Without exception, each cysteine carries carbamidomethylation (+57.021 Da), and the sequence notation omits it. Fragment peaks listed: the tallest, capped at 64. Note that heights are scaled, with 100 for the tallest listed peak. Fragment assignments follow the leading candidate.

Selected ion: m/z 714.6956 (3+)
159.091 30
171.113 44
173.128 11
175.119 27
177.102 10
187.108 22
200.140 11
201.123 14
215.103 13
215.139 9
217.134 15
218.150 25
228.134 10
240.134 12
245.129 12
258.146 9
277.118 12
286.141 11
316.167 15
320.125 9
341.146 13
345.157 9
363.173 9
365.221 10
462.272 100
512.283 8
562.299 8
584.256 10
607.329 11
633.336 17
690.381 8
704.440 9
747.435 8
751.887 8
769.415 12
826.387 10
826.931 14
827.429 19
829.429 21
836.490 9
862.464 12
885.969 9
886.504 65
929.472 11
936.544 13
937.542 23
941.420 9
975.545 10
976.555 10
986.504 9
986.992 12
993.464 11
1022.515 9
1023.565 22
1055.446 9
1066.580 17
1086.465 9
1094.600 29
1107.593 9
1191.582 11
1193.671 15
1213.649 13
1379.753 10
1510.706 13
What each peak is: 218.15: y2 | 365.22: y3 | 462.27: y4 | 886.50: y8 | 1023.57: y9 | 512.28: y9(2+) | 1094.60: y10 | 1193.67: y11 | 1379.75: y12 | 690.38: y12(2+) | 769.42: y14(2+) | 826.93: y15(2+) | 171.11: b2 | 286.14: b3 | 200.14: y2-18 | 201.12: y2-17 | 258.15: a3 | 217.13: int. PF-28 | 245.13: int. PF | 316.17: int. PFA | 320.13: int. DGF | 345.16: int. GTW | 159.09: imm. W | 827.43: y15(2+) isotope
Match: VADGFDGTWVAHPDLVPFAK [confident]
Calculated mass: 2141.0582 Da
Precursor mass error: +3.2 ppm
Order not shown by the fragments: V1-A2, G4-F5, G7-T8, P13-V16, A19-K20

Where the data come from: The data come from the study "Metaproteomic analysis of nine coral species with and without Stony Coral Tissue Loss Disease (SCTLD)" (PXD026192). Experimental condition: organism: Meandrina meandrites; material: coral nubbin (tissue with skeleton). The digest was prepared with trypsin. Data acquired on Orbitrap Fusion Lumos.